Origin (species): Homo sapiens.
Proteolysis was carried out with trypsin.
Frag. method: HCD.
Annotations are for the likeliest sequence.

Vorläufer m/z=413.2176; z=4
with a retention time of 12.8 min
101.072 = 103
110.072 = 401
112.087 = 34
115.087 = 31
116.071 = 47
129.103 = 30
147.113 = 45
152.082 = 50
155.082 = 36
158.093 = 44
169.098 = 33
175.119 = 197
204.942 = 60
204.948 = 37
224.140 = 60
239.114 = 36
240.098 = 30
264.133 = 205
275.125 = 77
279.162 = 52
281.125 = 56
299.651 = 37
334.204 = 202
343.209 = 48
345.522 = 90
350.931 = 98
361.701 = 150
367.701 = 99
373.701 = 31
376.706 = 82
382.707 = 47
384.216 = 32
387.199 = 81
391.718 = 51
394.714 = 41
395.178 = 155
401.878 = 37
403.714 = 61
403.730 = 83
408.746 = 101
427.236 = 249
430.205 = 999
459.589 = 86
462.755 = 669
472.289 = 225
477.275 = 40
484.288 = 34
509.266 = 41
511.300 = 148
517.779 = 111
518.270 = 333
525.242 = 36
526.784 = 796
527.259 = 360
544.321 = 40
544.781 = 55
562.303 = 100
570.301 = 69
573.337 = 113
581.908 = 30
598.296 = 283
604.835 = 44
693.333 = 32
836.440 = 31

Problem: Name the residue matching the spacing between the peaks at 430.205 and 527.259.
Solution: Gap: 97.054 | Match: proline (P) | Residue mass: 97.053

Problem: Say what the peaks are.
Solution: b4 430.21; y10 2+ 526.78; y9 2+ 462.76; b5 527.26; y10-NH3 2+ 518.27; b6 598.30; y8 2+ 427.24; b5 2+ 264.13; y6 2+ 334.20; y1 175.12; y5 511.30; y10-H2O 2+ 517.78; immonium Q 101.07; y11 2+ 562.30; a6 570.30; y7 2+ 391.72; y3 343.21; b3 2+ 158.09; b6 2+ 299.65; immonium R-NH3 112.09; internal-PA 169.10; y8-NH3 836.44

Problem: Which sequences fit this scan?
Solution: {"RASDPAQAADRPAPAR": "confident"}